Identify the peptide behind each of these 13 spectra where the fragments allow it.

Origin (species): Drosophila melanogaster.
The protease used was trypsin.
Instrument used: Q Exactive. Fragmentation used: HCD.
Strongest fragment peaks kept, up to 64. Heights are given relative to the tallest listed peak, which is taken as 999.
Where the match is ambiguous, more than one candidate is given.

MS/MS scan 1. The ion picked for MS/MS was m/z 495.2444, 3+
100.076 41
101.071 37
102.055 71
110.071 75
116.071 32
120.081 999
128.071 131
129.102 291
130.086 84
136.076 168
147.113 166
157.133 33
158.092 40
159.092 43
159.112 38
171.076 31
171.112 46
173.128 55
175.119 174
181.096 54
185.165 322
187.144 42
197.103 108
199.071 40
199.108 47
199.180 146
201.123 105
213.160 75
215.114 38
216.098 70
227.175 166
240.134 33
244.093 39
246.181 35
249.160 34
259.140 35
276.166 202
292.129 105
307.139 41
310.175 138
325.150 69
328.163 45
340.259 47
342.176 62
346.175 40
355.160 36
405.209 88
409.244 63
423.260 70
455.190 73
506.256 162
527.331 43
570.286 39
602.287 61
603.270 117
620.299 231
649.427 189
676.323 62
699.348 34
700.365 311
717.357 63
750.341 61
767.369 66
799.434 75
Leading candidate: NEKPTFFNTETR [confident, 99%]
Precursor error: +0.7 ppm | Backbone bonds with an ion: 8 of 11
Peak annotations: [(102.055, "E immonium"), (120.081, "F immonium"), (158.092, "y1-NH3"), (175.119, "y1"), (216.098, "a2"), (244.093, "b2"), (259.140, "y2-NH3"), (276.166, "y2"), (328.163, "internal PTF-H2O"), (346.175, "internal PTF"), (355.160, "b3-NH3"), (405.209, "y3"), (506.256, "y4"), (570.286, "b5"), (602.287, "y5-H2O"), (603.270, "y5-NH3"), (620.299, "y5"), (699.348, "b6-H2O"), (717.357, "b6"), (750.341, "y6-NH3"), (767.369, "y6")]

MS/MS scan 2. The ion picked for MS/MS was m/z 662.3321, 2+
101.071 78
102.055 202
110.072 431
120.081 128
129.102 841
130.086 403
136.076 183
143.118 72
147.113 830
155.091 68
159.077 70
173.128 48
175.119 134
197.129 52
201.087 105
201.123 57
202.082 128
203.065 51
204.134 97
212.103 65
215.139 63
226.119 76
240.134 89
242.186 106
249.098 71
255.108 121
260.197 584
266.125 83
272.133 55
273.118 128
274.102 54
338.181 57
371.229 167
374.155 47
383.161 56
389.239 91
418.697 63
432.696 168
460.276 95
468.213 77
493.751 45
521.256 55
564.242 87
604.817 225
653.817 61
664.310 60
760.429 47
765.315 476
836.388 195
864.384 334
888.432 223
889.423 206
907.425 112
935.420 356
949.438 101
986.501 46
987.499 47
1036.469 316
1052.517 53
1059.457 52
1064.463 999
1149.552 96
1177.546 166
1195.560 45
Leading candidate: DRYESNVAELK [confident, 99%]
Precursor error: +2.3 ppm | Backbone bonds with an ion: 8 of 10
Peak annotations: [(102.055, "E immonium"), (129.102, "y1-H2O"), (130.086, "y1-NH3"), (136.076, "Y immonium"), (147.113, "y1"), (201.087, "internal AE"), (202.082, "internal SN"), (242.186, "y2-H2O"), (255.108, "b2-NH3"), (260.197, "y2"), (272.133, "b2"), (371.229, "y3-H2O"), (374.155, "b6-H2O 2+"), (383.161, "b6 2+"), (389.239, "y3"), (432.696, "b7 2+"), (460.276, "y4"), (468.213, "b8 2+"), (564.242, "b4"), (604.817, "y10 2+"), (653.817, "p-NH3 2+"), (765.315, "b6"), (836.388, "a7"), (864.384, "b7"), (907.425, "a8"), (935.420, "b8"), (1036.469, "a9"), (1052.517, "y9"), (1064.463, "b9"), (1149.552, "a10"), (1177.546, "b10")]

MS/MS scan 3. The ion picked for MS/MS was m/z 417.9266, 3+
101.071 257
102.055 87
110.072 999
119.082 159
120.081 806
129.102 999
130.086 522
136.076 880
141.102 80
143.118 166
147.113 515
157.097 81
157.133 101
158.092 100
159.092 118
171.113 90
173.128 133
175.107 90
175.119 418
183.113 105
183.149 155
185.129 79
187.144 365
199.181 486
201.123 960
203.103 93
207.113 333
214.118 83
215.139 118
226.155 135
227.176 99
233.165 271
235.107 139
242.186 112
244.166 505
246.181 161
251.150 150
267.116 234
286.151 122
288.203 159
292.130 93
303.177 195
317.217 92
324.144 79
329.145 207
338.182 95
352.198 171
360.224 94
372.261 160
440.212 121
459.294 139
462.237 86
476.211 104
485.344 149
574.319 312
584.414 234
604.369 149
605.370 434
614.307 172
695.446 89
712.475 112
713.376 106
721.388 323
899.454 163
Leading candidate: QESLPIVIKPK [confident, 99%]
Precursor error: -1.5 ppm | Backbone bonds with an ion: 5 of 10
Peak annotations: [(101.071, "a1"), (102.055, "E immonium"), (129.102, "y1-H2O"), (130.086, "y1-NH3"), (147.113, "y1"), (226.155, "y2-H2O"), (244.166, "y2"), (372.261, "y3"), (440.212, "b4-H2O"), (485.344, "y4"), (584.414, "y5")]

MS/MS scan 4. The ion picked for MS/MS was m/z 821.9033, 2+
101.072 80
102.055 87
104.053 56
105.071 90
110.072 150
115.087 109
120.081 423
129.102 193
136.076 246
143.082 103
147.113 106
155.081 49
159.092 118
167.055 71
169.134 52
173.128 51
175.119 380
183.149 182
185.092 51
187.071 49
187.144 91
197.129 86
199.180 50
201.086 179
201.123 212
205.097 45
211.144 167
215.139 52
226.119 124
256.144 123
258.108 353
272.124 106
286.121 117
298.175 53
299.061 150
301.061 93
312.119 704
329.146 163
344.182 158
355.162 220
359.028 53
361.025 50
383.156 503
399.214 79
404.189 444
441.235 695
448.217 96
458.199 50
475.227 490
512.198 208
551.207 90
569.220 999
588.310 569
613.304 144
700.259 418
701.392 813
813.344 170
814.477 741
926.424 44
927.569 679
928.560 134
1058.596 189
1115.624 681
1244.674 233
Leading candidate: (-17.03)-QEAAEGM(+15.99)LIILAGGDR [probable, 90%]
Precursor error: -6.8 ppm | Backbone bonds with an ion: 11 of 15
Peak annotations: [(101.072, "Q immonium"), (102.055, "E immonium"), (104.053, "M immonium"), (115.087, "internal AA-CO"), (143.082, "internal AA"), (175.119, "y1"), (187.071, "internal EG"), (201.086, "internal EA"), (258.108, "internal AEG"), (272.124, "internal EAA"), (312.119, "b3"), (329.146, "internal AAEG"), (355.162, "a4"), (383.156, "b4"), (404.189, "y4"), (458.199, "y5-NH3"), (475.227, "y5"), (512.198, "b5"), (551.207, "b6-H2O"), (569.220, "b6"), (588.310, "y6"), (701.392, "y7"), (814.477, "y8"), (927.569, "y9")]

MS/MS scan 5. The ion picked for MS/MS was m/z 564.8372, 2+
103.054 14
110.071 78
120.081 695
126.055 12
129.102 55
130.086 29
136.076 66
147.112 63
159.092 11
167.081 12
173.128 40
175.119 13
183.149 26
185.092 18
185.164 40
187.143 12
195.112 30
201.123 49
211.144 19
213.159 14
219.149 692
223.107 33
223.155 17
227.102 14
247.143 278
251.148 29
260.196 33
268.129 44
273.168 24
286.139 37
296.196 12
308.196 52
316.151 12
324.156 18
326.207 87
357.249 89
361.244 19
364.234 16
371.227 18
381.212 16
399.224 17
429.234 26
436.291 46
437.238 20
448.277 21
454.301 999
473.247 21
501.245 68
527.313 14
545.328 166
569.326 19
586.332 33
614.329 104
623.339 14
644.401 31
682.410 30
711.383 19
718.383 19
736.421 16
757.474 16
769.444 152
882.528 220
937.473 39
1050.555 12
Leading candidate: RHKFLDALK selected as M+1 [possible, 45%] / GVEVLALSVNK [unlikely, 15%]
Peak annotations, taking the likeliest candidate: [(110.071, "H immonium"), (120.081, "F immonium"), (129.102, "y1-H2O"), (130.086, "y1-NH3"), (147.112, "y1"), (260.196, "y2"), (399.224, "b6 2+"), (429.234, "y4-NH3"), (569.326, "b4"), (682.410, "b5")]

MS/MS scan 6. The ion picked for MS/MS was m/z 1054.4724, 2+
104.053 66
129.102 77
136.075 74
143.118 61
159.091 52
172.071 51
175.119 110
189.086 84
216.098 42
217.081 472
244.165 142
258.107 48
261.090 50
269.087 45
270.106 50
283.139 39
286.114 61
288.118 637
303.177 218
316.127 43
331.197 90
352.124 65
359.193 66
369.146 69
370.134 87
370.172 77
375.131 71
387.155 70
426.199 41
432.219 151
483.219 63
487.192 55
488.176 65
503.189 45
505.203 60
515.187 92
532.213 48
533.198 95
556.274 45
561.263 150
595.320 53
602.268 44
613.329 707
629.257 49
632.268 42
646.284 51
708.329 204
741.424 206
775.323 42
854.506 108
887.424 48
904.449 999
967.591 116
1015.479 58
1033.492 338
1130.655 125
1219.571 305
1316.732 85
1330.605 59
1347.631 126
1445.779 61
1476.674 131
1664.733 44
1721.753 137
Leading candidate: SEAVGGMEQWEPVFEEQR [confident, 99%]
Precursor error: -0.7 ppm | Backbone bonds with an ion: 14 of 17
Peak annotations: [(104.053, "M immonium"), (159.091, "W immonium"), (175.119, "y1"), (189.086, "a2"), (217.081, "b2"), (258.107, "internal EQ"), (261.090, "internal ME"), (270.106, "b3-H2O"), (288.118, "b3"), (303.177, "y2"), (316.127, "internal WE"), (375.131, "internal GGME"), (426.199, "b5-H2O"), (432.219, "y3"), (483.219, "b6-H2O"), (561.263, "y4"), (632.268, "b7"), (708.329, "y5"), (887.424, "y7-NH3"), (904.449, "y7"), (1015.479, "y8-H2O"), (1033.492, "y8"), (1219.571, "y9"), (1330.605, "y10-NH3"), (1347.631, "y10"), (1476.674, "y11"), (1664.733, "y13"), (1721.753, "y14")]

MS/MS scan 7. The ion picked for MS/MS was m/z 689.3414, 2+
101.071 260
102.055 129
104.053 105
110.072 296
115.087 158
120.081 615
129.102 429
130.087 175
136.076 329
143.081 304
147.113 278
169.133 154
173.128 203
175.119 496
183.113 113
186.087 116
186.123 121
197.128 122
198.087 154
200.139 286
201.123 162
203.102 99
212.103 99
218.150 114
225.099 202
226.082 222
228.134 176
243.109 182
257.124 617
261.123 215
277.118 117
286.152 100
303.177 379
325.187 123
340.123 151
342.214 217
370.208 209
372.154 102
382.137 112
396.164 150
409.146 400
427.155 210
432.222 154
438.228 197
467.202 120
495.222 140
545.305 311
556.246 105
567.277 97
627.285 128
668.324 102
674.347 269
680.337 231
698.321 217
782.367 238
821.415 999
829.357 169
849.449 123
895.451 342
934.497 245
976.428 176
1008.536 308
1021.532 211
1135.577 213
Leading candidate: QNNSIFELEQR [confident, 99%]
Precursor error: -0.1 ppm | Backbone bonds with an ion: 9 of 10
Peak annotations: [(101.071, "a1"), (102.055, "E immonium"), (120.081, "F immonium"), (175.119, "y1"), (225.099, "b2-H2O"), (226.082, "b2-NH3"), (243.109, "b2"), (286.152, "y2-NH3"), (303.177, "y2"), (340.123, "b3-NH3"), (427.155, "b4-NH3"), (432.222, "y3"), (545.305, "y4"), (674.347, "y5"), (680.337, "p-H2O 2+"), (821.415, "y6"), (934.497, "y7"), (1021.532, "y8"), (1135.577, "y9")]

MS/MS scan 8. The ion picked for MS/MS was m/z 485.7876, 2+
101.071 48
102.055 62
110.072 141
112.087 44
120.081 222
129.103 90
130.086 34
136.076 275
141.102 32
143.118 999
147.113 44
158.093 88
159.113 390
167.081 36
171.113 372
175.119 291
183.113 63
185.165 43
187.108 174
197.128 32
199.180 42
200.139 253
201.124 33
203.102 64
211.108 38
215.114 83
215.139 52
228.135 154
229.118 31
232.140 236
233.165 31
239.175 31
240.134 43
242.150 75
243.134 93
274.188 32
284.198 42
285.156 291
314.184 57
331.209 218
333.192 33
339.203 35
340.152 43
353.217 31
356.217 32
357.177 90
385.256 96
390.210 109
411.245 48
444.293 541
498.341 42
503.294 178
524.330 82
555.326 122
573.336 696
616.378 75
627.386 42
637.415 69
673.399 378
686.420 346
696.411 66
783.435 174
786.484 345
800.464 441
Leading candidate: GLNLELVGR [confident, 99%]
Precursor error: -0.1 ppm | Backbone bonds with an ion: 7 of 8
Peak annotations: [(102.055, "E immonium"), (112.087, "R-NH3 immonium"), (143.118, "a2"), (158.093, "y1-NH3"), (171.113, "b2"), (175.119, "y1"), (200.139, "internal LN-CO"), (215.114, "y2-NH3"), (215.139, "internal LE-CO"), (228.135, "internal LN"), (232.140, "y2"), (243.134, "internal LE"), (285.156, "b3"), (314.184, "y3-NH3"), (331.209, "y3"), (356.217, "internal LEL"), (357.177, "internal NLE"), (444.293, "y4"), (555.326, "y5-H2O"), (573.336, "y5"), (686.420, "y6"), (783.435, "y7-NH3"), (800.464, "y7")]

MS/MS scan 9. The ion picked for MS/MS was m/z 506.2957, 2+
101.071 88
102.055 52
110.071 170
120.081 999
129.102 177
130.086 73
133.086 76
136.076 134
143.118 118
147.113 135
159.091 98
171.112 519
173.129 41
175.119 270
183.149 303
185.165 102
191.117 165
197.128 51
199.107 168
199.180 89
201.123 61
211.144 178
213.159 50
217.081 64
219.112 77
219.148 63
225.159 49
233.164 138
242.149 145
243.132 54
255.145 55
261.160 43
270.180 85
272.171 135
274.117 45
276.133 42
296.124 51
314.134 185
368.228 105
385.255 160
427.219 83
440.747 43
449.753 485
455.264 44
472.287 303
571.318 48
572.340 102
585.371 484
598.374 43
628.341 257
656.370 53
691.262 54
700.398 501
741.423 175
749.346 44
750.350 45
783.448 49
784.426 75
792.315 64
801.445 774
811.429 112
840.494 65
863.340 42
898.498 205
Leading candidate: LPTDLSPIR [confident, 98%]
Precursor error: +0.8 ppm | Backbone bonds with an ion: 7 of 8
Peak annotations: [(171.112, "internal PT-CO"), (173.129, "internal LS-CO"), (175.119, "y1"), (183.149, "a2"), (199.107, "internal PT"), (201.123, "internal LS"), (211.144, "b2"), (217.081, "internal TD"), (296.124, "internal PTD-H2O"), (314.134, "internal PTD"), (368.228, "y3-NH3"), (385.255, "y3"), (427.219, "b4"), (440.747, "y8-H2O 2+"), (449.753, "y8 2+"), (455.264, "y4-NH3"), (472.287, "y4"), (585.371, "y5"), (700.398, "y6"), (784.426, "y7-NH3"), (801.445, "y7"), (898.498, "y8")]

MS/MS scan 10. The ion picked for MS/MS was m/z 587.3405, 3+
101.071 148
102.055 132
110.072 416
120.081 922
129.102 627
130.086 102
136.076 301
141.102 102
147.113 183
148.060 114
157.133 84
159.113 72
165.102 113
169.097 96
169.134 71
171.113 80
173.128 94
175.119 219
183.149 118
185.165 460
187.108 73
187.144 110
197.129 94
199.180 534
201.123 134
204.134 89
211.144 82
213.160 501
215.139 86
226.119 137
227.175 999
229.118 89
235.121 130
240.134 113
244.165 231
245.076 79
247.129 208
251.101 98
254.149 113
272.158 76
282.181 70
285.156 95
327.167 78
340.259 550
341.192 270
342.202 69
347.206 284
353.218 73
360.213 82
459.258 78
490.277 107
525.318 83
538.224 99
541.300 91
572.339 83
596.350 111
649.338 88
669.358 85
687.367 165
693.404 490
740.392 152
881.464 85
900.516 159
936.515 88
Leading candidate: TPTQIQALTLPAAIHGK [confident, 99%]
Precursor error: +0.3 ppm | Backbone bonds with an ion: 9 of 16
Peak annotations: [(101.071, "Q immonium"), (110.072, "H immonium"), (129.102, "y1-H2O"), (130.086, "y1-NH3"), (147.113, "y1"), (171.113, "a2"), (187.108, "y2-NH3"), (204.134, "y2"), (240.134, "internal PAA"), (272.158, "a3"), (282.181, "internal LPA"), (327.167, "internal PTQ"), (341.192, "y3"), (347.206, "y7 2+"), (353.218, "internal LPAA"), (490.277, "internal PAAIH"), (525.318, "y5"), (541.300, "b5"), (596.350, "y6"), (669.358, "b6"), (693.404, "y7"), (740.392, "b7"), (936.515, "b9-H2O")]

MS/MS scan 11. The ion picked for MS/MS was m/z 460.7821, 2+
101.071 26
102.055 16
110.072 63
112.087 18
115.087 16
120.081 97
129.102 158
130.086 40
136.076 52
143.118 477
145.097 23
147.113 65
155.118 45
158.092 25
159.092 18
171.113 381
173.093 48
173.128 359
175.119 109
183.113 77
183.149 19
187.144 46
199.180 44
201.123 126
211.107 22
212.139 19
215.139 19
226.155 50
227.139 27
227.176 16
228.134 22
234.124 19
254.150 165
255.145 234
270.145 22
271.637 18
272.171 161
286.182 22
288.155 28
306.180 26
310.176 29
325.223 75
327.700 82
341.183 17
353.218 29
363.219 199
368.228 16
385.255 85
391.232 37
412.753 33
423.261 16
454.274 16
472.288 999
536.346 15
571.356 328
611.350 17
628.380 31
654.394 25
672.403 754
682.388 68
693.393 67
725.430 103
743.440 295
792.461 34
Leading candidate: KVYELLR [probable, 90%]
Precursor error: +0.6 ppm | Backbone bonds with an ion: 4 of 6
Peak annotations: [(102.055, "E immonium"), (112.087, "R-NH3 immonium"), (136.076, "Y immonium"), (158.092, "y1-NH3"), (175.119, "y1"), (391.232, "b3"), (693.393, "y5"), (792.461, "y6")]

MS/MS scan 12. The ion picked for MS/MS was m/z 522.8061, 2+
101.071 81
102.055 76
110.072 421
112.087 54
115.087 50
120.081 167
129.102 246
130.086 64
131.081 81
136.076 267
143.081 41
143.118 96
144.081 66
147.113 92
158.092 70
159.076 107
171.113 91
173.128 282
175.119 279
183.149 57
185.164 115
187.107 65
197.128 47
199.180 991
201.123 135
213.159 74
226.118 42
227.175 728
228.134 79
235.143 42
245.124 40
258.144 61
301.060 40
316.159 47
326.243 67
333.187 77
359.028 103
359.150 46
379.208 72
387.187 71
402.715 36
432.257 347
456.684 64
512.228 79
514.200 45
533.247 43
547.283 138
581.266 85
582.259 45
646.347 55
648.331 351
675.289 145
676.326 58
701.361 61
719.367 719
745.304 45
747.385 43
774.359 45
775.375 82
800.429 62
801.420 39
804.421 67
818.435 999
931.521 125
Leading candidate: ILVATDVASR [confident, 99%]
Precursor error: +0.1 ppm | Backbone bonds with an ion: 8 of 9
Peak annotations: [(112.087, "R-NH3 immonium"), (131.081, "internal AS-CO"), (143.118, "internal VA-CO"), (158.092, "y1-NH3"), (159.076, "internal AS"), (171.113, "internal VA"), (175.119, "y1"), (185.164, "internal LV-CO"), (199.180, "a2"), (213.159, "internal LV"), (227.175, "b2"), (245.124, "y2-NH3"), (258.144, "internal VAS"), (316.159, "y3-NH3"), (326.243, "b3"), (333.187, "y3"), (387.187, "internal VATD"), (432.257, "y4"), (547.283, "y5"), (648.331, "y6"), (701.361, "y7-H2O"), (719.367, "y7"), (800.429, "y8-H2O"), (818.435, "y8"), (931.521, "y9")]

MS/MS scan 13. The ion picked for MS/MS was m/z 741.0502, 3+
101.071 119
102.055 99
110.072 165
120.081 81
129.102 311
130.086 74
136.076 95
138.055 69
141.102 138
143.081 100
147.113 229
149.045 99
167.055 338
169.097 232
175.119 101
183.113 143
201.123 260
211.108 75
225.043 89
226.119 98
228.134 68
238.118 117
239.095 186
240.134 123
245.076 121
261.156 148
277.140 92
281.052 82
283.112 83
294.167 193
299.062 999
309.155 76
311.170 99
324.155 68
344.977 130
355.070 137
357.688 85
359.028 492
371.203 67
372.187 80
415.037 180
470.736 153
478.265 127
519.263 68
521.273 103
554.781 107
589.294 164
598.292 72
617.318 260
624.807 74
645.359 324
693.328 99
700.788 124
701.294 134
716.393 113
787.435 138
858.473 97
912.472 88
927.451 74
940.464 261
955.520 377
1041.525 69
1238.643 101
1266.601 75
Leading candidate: HRPPEPPEPASAPAAAPTTQAK [confident, 99%]
Precursor error: +0.0 ppm | Backbone bonds with an ion: 13 of 21
Peak annotations: [(101.071, "Q immonium"), (102.055, "E immonium"), (110.072, "H immonium"), (129.102, "y1-H2O"), (130.086, "y1-NH3"), (147.113, "y1"), (201.123, "y2-NH3"), (240.134, "internal APA"), (277.140, "b2-NH3"), (294.167, "b2"), (311.170, "internal APAA"), (324.155, "internal PPE"), (357.688, "b6 2+"), (470.736, "b8 2+"), (478.265, "y10 2+"), (519.263, "b9 2+"), (554.781, "b10 2+"), (589.294, "b11-H2O 2+"), (598.292, "b11 2+"), (617.318, "b5"), (624.807, "b12-H2O 2+"), (645.359, "y6"), (716.393, "y7"), (787.435, "y8"), (858.473, "y9"), (912.472, "a8"), (940.464, "b8"), (955.520, "y10")]